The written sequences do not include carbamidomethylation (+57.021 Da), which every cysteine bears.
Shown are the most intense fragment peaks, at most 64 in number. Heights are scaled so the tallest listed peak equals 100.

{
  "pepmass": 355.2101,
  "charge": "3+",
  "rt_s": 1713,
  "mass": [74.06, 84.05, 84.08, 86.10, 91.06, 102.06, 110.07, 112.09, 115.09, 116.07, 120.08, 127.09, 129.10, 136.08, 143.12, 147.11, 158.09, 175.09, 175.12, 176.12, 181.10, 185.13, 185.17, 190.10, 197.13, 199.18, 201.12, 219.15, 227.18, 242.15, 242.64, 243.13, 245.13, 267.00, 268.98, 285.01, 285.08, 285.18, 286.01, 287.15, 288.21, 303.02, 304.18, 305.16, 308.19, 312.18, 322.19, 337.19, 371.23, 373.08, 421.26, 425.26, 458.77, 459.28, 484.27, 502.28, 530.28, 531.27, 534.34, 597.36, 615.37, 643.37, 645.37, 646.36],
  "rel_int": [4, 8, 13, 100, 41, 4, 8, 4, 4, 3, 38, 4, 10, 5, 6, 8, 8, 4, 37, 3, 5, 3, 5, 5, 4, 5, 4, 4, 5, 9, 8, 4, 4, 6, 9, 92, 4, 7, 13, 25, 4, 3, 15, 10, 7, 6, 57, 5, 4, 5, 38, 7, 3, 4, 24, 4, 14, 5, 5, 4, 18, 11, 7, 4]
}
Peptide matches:
1. FRPT[Formyl]LVFR	85%
2. other	15%
Modified residues: formylation on T4
Chemical formula: C51H78N14O11
Calculated monoisotopic mass: 1062.5974 Da
Error: +10.3 ppm
Species: Homo sapiens
Matched peaks: 175.12: y1 | 322.19: y2 | 421.26: y3 | 534.34: y4 | 458.77: y7^2+ | 304.18: b2 | 530.28: b4 | 643.37: b5 | 158.09: y1-NH3 | 305.16: y2-NH3 | 645.37: y5-H2O | 646.36: y5-NH3 | 287.15: b2-NH3 | 502.28: a4 | 615.37: a5 | 243.13: int T[Formyl]L | 86.10: immonium L/I | 112.09: immonium R-NH3 | 120.08: immonium F | 176.12: y1 isotope

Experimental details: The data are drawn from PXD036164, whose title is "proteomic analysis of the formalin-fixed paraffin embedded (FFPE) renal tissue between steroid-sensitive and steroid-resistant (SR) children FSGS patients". organism=Homo sapiens. The protease here was trypsin. Data were collected with HCD fragmentation on Q Exactive HF.